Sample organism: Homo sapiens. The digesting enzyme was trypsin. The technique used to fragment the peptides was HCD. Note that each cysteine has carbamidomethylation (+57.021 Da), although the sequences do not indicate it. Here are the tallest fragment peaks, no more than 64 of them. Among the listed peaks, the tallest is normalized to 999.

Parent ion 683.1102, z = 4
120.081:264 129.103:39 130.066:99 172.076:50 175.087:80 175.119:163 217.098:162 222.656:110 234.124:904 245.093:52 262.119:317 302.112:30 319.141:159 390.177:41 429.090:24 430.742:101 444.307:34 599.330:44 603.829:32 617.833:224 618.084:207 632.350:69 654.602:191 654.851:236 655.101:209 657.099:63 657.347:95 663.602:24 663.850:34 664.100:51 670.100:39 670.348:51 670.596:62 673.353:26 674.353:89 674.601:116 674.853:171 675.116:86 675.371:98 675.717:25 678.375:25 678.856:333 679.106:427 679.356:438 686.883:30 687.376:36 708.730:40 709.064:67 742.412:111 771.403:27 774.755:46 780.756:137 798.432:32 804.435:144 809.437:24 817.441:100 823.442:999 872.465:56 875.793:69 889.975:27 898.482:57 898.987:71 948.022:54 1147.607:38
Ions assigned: 175.119 [y1 +R] | 444.307 [y3 +LR] | 222.656 [y3++] | 430.742 [y6++ +WTE] | 686.883 [y11++] | 898.482 [y14++ +FYI] | 599.330 [y14+++] | 948.022 [y15++ +V] | 632.350 [y15+++] | 708.730 [y17+++ +TK] | 742.412 [y18+++ +T] | 780.756 [y19+++ +D] | 804.435 [y20+++ +A] | 823.442 [y21+++ +G] | 617.833 [y21++++] | 872.465 [y22+++ +F] | 654.602 [y22++++] | 262.119 [b2 +NF] | 319.141 [b3 +G] | 390.177 [b4 +A] | 889.975 [y14-NH3++] | 245.093 [b2-NH3] | 302.112 [b3-NH3] | 234.124 [a2] | 678.856 [p-NH3++++] | 120.081 [Imm-F] | 618.084 [y21++++ iso1] | 654.851 [y22++++ iso1] | 655.101 [y22++++ iso2] | 679.106 [p-NH3++++ iso1] | 679.356 [p-NH3++++ iso2] | 709.064 [y17+++ iso1] | 898.987 [y14++ iso1]
Assignment: NFGADTTKVFYIGLRGEWTELRR (prob. 99%)
Modified residues: none; Elemental formula: C124H189N35O35; Bond coverage: 12 of 22; Source protein: PITH domain-containing protein 1 (PITHD1, Q9GZP4); Position in protein: 159-181; Observed mass: 2728.412 Da